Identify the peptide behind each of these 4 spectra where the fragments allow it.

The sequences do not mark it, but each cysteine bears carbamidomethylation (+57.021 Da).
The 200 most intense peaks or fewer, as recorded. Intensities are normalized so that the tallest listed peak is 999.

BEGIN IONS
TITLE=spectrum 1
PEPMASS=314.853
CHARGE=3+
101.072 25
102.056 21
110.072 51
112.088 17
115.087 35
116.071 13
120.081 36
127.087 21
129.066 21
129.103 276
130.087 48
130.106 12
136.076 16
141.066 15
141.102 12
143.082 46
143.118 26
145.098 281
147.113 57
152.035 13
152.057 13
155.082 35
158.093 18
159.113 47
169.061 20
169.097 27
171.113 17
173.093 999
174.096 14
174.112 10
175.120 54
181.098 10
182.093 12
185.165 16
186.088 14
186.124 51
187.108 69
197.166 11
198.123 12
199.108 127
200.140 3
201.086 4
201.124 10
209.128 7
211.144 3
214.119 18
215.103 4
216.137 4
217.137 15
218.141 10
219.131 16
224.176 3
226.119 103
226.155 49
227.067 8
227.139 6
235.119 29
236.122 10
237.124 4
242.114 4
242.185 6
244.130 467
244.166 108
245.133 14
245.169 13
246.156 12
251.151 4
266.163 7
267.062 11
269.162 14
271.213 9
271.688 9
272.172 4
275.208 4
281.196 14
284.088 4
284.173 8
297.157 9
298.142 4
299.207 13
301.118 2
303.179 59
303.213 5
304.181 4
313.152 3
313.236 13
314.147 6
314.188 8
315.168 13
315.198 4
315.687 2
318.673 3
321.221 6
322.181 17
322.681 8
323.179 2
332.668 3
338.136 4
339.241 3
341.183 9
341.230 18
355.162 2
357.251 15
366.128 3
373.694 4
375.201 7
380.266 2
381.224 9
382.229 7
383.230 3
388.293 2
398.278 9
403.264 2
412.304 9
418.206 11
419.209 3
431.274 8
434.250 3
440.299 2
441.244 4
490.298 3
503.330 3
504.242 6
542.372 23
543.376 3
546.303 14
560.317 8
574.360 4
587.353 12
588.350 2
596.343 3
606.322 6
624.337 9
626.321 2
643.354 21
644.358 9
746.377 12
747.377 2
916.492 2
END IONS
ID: LSVPKDQR - 0.70
Fragment matches:
- 303.179: y_2
- 175.120: y_1
- 101.072: immonium Q
- 643.354: y_5
- 158.093: y_1-NH3
- 112.088: immonium R-NH3
- 322.181: y_5(2+)
- 546.303: y_4
- 418.206: y_3
- 201.124: b_2
- 644.358: y_5 13C
- 322.681: y_5(2+) 13C
- 304.181: y_2 13C
- 419.209: y_3 13C

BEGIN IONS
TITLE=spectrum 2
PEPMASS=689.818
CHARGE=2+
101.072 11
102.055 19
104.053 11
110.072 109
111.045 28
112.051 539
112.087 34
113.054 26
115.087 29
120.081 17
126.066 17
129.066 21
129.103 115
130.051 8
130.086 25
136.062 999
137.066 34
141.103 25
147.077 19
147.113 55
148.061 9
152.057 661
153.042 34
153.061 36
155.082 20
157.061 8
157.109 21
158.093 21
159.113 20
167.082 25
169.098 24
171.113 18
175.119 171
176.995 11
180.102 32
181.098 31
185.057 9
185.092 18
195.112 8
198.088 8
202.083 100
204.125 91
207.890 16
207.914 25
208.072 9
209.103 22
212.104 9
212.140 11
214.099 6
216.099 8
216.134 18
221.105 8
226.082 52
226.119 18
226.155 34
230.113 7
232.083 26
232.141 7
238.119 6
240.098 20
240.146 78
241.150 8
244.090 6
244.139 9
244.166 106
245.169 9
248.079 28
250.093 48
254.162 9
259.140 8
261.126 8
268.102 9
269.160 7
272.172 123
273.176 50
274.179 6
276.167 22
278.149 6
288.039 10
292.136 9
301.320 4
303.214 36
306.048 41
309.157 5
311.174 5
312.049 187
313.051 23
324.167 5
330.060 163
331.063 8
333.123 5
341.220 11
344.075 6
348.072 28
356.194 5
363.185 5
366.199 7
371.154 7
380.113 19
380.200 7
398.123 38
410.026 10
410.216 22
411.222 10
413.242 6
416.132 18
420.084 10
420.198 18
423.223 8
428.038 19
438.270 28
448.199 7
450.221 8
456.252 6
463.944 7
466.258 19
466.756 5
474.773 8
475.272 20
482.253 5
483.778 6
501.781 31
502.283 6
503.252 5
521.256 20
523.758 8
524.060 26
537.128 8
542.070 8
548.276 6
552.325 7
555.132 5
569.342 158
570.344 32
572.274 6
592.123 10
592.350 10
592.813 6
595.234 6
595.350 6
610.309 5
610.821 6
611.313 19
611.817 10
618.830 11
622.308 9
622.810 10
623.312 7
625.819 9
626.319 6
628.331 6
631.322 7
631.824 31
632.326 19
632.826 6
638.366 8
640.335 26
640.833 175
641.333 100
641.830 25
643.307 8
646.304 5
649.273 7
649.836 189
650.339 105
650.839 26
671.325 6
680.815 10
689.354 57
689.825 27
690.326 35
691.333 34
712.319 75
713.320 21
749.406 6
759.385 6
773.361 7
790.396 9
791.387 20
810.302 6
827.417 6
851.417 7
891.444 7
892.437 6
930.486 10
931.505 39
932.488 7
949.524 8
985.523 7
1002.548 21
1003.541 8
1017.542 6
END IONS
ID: SNMPGRS[+79.9663]PPVTR - 0.40
Fragment matches:
- 640.833: prec-H3PO4(2+)
- 175.119: y_1
- 569.342: y_5
- 202.083: b_2
- 641.333: prec-H3PO4(2+) 13C
- 712.319: b_7-H3PO4
- 112.087: immonium R-NH3
- 570.344: y_5 13C
- 641.830: prec-H3PO4(2+) 13C2
- 276.167: y_2
- 157.109: y_1-H2O
- 713.320: b_7-H3PO4 13C
- 158.093: y_1-NH3
- 104.053: immonium M
- 680.815: prec-H2O(2+)
- 185.057: b_2-NH3
- 523.758: y_9(2+)
- 474.773: y_9-H3PO4(2+)
- 259.140: y_2-NH3
- 638.366: y_6-H3PO4
- 643.307: b_6
- 552.325: y_5-NH3
- 810.302: b_7
- 333.123: b_3
- 646.304: y_11(2+)
- 503.252: b_10-H3PO4(2+)

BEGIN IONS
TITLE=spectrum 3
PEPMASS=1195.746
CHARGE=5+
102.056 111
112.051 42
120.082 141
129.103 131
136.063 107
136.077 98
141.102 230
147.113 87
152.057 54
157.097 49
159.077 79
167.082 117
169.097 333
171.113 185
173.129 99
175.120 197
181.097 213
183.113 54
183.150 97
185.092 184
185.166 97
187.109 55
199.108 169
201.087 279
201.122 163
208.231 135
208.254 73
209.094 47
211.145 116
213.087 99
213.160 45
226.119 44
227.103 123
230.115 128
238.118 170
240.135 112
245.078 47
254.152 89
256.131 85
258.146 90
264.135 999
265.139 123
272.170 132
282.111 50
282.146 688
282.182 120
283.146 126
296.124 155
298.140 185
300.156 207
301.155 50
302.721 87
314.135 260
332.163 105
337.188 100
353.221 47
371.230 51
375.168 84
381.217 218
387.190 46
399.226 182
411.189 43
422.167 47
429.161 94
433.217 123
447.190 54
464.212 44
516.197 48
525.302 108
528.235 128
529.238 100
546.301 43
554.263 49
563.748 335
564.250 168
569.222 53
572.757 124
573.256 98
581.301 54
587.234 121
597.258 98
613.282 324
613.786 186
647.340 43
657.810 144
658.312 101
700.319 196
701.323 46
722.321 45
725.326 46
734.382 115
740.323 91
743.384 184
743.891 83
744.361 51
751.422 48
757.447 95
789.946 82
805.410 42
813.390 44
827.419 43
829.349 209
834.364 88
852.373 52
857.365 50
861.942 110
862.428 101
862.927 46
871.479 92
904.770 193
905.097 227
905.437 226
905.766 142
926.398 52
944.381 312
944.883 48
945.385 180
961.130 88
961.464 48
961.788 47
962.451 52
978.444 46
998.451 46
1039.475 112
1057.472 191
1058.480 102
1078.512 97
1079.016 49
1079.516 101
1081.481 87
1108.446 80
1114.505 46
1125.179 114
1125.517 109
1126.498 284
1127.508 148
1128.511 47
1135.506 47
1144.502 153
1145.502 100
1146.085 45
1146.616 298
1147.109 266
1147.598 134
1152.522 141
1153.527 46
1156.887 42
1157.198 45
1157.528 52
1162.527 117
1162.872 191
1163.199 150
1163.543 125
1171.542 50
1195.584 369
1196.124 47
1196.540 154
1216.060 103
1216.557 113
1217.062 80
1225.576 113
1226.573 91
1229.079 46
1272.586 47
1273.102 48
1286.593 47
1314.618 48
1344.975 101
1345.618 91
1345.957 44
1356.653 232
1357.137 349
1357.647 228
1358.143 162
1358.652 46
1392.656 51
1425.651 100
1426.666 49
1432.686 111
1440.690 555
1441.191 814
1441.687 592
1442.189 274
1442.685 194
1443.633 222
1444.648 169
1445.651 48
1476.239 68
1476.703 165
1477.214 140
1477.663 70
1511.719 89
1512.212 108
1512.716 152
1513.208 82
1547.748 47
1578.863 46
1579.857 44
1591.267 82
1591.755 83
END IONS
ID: unknown

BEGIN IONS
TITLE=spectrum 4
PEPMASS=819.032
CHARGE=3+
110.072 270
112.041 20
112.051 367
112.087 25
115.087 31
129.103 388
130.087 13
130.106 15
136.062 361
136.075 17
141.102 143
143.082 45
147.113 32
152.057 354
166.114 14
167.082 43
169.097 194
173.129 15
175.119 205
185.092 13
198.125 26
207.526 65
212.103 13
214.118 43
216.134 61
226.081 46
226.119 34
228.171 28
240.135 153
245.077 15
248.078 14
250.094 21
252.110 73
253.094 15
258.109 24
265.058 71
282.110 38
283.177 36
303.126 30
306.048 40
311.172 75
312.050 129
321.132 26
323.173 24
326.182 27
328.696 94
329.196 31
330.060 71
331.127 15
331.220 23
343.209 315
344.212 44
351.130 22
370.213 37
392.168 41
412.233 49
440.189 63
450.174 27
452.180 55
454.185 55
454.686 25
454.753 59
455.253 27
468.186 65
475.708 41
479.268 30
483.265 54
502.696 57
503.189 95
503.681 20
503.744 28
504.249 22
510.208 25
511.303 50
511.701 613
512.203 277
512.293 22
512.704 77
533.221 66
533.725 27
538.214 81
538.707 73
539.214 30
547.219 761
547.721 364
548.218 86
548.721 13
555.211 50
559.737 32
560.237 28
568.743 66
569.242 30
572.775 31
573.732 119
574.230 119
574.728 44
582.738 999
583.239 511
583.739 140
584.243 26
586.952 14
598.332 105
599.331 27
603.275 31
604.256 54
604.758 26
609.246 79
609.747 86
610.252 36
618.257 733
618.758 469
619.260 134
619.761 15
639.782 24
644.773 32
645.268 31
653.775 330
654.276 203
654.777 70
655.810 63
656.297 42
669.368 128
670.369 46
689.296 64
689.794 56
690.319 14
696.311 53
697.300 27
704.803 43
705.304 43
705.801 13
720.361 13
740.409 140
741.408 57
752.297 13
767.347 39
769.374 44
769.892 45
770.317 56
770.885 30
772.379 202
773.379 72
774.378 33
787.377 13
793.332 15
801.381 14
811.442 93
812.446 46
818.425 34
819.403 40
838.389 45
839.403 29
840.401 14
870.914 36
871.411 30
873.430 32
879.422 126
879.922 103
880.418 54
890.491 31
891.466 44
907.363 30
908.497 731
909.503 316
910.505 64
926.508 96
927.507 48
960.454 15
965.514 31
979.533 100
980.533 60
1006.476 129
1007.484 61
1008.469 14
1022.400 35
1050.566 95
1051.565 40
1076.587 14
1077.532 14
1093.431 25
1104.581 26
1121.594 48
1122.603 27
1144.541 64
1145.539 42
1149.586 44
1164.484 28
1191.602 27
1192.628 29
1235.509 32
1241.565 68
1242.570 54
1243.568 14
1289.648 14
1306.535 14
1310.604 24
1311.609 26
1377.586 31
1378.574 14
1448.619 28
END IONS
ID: no reliable match

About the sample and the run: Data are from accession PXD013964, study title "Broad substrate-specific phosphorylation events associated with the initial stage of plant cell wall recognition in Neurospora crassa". The specimen is from Neurospora crassa. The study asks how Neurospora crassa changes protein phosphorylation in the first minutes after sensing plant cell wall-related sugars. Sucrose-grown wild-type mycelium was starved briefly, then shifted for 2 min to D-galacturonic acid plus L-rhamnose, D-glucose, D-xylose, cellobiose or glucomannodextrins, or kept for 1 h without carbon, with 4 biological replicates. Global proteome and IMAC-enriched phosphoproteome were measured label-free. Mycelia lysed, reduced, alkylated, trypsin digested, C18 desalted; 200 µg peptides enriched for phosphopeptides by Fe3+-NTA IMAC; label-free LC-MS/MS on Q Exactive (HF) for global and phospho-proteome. Digestion enzyme: trypsin.